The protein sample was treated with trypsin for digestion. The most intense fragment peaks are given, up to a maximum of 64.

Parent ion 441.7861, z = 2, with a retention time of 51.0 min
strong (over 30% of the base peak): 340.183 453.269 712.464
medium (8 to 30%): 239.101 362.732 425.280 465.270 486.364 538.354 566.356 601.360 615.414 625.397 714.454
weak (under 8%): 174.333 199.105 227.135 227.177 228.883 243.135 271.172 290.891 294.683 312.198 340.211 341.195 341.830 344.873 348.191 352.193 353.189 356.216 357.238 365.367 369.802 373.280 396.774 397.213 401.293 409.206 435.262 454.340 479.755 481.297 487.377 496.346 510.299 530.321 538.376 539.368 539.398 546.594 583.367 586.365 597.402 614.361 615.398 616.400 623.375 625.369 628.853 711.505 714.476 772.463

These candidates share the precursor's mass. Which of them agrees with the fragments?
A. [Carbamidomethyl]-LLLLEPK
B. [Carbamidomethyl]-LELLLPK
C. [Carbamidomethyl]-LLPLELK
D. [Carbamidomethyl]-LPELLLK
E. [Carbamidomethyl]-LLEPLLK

Answer: D, [Carbamidomethyl]-LPELLLK.

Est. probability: 90%
Peak assignments:
373.280,y3
397.213,b3
453.269,int. PELL
486.364,y4
510.299,b4
566.356,int. PELLL
597.402,y5-H2O
615.414,y5
623.375,b5
712.464,y6